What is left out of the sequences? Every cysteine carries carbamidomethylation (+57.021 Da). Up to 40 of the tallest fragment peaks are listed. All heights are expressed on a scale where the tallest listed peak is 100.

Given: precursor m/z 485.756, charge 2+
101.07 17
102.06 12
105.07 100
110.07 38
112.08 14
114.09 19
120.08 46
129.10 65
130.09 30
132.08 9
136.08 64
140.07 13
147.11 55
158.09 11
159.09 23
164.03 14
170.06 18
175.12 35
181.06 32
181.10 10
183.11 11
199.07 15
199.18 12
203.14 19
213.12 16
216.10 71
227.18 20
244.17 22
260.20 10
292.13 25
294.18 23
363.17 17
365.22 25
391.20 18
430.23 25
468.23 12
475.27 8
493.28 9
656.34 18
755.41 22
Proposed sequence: SQVYQAFK
Est. probability: 99%
Monoisotopic mass: 969.4920 Da | Bonds covered: 6 of 7 | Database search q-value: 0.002 | Termini: one end was not made by the enzyme
Marked peaks:
216.10  b2
129.10  y1-H2O
136.08  Y immonium
147.11  y1
120.08  F immonium
130.09  y1-NH3
365.22  y3
294.18  y2
755.41  y6
656.34  y5
391.20  internal QVY
101.07  Q immonium
363.17  internal YQA
199.07  b2-NH3
493.28  y4
475.27  y4-H2O

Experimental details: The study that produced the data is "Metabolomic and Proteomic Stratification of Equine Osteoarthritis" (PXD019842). The sample is from Equus caballus. Recorded for this sample: material: synovial fluid; extract: ProteoMiner depleted. The proteins underwent trypsin digestion. Mass spectrometer: Q Exactive.